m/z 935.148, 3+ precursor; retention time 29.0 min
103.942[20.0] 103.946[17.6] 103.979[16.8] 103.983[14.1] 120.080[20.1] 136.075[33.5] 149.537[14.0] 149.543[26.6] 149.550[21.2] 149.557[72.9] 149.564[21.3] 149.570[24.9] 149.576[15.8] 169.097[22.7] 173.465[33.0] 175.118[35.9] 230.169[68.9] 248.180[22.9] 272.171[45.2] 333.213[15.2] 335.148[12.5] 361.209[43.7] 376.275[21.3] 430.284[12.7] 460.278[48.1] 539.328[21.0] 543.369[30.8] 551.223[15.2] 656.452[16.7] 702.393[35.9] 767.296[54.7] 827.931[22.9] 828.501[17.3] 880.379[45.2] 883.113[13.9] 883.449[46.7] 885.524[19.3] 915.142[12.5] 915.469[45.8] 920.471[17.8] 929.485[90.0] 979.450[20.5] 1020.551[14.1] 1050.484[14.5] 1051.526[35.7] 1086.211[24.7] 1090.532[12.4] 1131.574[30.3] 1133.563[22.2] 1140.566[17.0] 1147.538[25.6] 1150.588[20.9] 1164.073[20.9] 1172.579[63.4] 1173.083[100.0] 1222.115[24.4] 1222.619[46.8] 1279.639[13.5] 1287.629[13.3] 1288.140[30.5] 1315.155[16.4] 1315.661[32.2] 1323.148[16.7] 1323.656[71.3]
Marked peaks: 175.118 y1+ +R, 539.328 y5+, 702.393 y6+ +Y, 1150.588 y10+, 1172.579 y18++, 1222.115 y19++ +V, 361.209 b1+ +[+229.1629]-M, 460.278 b2+ +V, 1051.526 b14++, 1315.155 b19++, 1133.563 y10-NH3+, 1164.073 y18-NH3++, 333.213 a1+, 120.080 imm. F, 136.075 imm. Y, 230.169 whole tag, 1173.083 y18++ isotope, 1222.619 y19++ isotope, 1315.661 b19++ isotope
First choice: [+229.1629]-MVPTK[+229.1629]PMC[+57.0215]VEAFTEYPPLGR + a sodium ion in place of a proton (+21.982 Da) (site open)
Confidence: tentative

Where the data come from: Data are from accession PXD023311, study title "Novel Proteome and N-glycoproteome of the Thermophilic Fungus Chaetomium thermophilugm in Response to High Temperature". Sample origin: Thermochaetoides thermophila. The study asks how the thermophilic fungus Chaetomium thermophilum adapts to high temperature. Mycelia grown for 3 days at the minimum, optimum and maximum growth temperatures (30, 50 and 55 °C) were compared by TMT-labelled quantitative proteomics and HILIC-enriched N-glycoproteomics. Digestion was done with trypsin. MS/MS on Q Exactive Plus, fragmentation by HCD.